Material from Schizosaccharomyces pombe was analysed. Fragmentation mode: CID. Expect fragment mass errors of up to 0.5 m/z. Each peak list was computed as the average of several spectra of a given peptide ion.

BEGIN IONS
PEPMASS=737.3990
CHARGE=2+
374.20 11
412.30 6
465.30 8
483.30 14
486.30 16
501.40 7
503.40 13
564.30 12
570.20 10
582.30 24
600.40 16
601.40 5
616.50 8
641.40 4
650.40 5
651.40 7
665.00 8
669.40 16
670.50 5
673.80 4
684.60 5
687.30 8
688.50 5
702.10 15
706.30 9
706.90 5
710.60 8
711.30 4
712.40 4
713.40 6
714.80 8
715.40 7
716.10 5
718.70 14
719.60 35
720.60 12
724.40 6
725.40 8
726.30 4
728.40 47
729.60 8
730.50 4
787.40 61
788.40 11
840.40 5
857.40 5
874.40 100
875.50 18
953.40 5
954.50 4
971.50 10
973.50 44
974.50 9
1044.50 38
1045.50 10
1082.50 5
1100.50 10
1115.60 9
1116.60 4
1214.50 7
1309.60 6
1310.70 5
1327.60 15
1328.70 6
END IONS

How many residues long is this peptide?
15 residues long.

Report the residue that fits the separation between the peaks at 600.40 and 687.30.
The gap amounts to 86.90; the matching residue is serine (S) at residue mass 87.03.

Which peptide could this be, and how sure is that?
VGTTAAVSGNLENIK 99%

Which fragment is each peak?
374.20 [y3]; 503.40 [y4]; 787.40 [y7]; 874.40 [y8]; 973.50 [y9]; 1044.50 [y10]; 1115.60 [y11]; 600.40 [b7]; 687.30 [b8]; 971.50 [b11]; 1100.50 [b12]; 1214.50 [b13]; 1327.60 [b14]; 486.30 [y4-NH3]; 713.40 [y6-NH3]; 857.40 [y8-NH3]; 412.30 [b5-H2O]; 483.30 [b6-H2O]; 582.30 [b7-H2O]; 669.40 [b8-H2O]; 840.40 [b10-H2O]; 953.40 [b11-H2O]; 1082.50 [b12-H2O]; 1309.60 [b14-H2O]; 728.40 [p-H2O 2+]; 601.40 [b7 iso1]; 670.50 [b8-H2O iso1]; 788.40 [y7 iso1]; 875.50 [y8 iso1]; 974.50 [y9 iso1]; 1045.50 [y10 iso1]; 1116.60 [y11 iso1]; 1328.70 [b14 iso1]